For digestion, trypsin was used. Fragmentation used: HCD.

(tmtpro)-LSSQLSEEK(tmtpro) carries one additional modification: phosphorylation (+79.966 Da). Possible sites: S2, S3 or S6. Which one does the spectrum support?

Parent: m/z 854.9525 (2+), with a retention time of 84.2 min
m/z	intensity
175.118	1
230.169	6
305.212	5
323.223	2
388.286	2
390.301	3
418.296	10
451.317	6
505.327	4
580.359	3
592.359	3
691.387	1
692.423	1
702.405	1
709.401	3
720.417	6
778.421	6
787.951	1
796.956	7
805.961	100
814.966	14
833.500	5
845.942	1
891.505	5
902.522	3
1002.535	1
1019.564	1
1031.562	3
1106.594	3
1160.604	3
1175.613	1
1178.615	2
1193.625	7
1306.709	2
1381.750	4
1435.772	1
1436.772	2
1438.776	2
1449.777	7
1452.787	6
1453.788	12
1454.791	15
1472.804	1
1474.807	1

The modification is placed on S6, which gives (tmtpro)-LSSQLS(ph)EEK(tmtpro). With the modification on S6 there is a fit to b3 at 592.359, b4 at 720.417 and b5 at 833.500; with it on S3 there is not. Putting the modification on S6 matches b2 at 505.327, b4 at 720.417 and b5 at 833.500; putting it on S2 does not.

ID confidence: high, 99%
Ion assignments:
- tag ion, 305.212
- a1, 390.301
- b1, 418.296
- y1, 451.317
- b2, 505.327
- y2, 580.359
- b3, 592.359
- y3-18, 691.387
- a4, 692.423
- b4-18, 702.405
- y3, 709.401
- b4, 720.417
- y4-98, 778.421
- p-98(2+), 805.961
- b5, 833.500
- p-18(2+), 845.942
- y5-98, 891.505
- b6-98, 902.522
- y6-98, 1019.564
- b7-98, 1031.562
- y7-98, 1106.594
- b8-98, 1160.604
- y8-98, 1193.625